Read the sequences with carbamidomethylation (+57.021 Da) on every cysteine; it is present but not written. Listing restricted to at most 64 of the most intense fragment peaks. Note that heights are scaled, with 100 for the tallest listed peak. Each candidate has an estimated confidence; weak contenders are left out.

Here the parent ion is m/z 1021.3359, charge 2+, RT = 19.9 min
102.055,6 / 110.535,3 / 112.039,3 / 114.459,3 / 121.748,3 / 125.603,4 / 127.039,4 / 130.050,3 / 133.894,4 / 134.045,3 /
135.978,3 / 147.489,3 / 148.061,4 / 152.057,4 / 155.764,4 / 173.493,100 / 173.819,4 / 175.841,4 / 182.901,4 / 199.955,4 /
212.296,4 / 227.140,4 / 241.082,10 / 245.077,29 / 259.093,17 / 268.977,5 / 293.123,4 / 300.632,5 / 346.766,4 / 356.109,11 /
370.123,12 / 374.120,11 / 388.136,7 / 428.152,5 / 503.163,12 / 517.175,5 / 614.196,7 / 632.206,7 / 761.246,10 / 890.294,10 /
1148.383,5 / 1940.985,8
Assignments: {"y1": 148.061, "b2": 259.093, "b3": 388.136, "b4": 517.175, "b5": 632.206, "b6": 761.246, "b7": 890.294, "y1-H2O": 130.050, "b2-H2O": 241.082, "b3-H2O": 370.123, "b5-H2O": 614.196, "a1": 102.055, "int EED-H2O": 356.109, "int EED": 374.120, "int EEED": 503.163}
Match: EEEEDEEDEEDEEEEE
Posterior probability: 0.90
Next best: none in contention
Modified residues: none
Molecular formula: C77H108N16O49
Intensity explained: 36%
Bond coverage: 7 of 15
Taxon: Homo sapiens
Neutral mass: 2040.657 Da

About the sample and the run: The digestion used trypsin. Mass spectrometer: Orbitrap Fusion. Fragmentation method: HCD.